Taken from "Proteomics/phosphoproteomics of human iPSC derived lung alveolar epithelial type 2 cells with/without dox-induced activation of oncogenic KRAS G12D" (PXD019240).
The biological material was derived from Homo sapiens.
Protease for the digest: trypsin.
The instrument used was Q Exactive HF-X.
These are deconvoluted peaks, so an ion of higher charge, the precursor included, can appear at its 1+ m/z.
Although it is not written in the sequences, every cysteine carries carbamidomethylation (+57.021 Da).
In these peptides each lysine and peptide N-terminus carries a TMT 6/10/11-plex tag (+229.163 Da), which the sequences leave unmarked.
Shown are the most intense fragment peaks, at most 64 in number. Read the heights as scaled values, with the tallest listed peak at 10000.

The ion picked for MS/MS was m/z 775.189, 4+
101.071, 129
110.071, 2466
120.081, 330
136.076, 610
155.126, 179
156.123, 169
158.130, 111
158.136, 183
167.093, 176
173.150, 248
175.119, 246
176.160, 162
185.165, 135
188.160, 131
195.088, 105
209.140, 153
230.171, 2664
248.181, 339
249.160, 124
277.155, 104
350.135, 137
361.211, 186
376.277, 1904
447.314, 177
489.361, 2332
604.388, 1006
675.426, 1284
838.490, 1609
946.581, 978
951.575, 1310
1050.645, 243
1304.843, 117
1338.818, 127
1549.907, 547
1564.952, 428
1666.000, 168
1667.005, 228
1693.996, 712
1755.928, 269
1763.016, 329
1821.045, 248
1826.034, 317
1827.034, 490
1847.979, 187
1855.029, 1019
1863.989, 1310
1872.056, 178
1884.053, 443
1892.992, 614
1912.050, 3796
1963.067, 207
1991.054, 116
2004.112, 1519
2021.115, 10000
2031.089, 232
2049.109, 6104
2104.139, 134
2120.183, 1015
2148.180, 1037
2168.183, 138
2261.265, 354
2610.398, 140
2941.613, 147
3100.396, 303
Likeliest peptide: MLKDKFNECGHVLYADIK (99%)
Formula: C129[13C]16H233N29[15N]4O36S2
Fragment matches:
| m/z | ion |
|---|---|
| 230.171 | whole tag |
| 110.071 | immonium H |
| 489.361 | y2 |
| 376.277 | y1 |
| 838.490 | y5 |
| 951.575 | y6 |
| 675.426 | y4 |
| 604.388 | y3 |
| 946.581 | b4 |
| 1693.996 | b8 |
| 136.076 | immonium Y |
| 1564.952 | b7 |
| 120.081 | immonium F |
| 1050.645 | y7 |
| 2031.089 | b11-NH3 |
| 1667.005 | a8 isotope |
| 361.211 | b1 |
| 1666.000 | a8 |
| 350.135 | int(YAD) |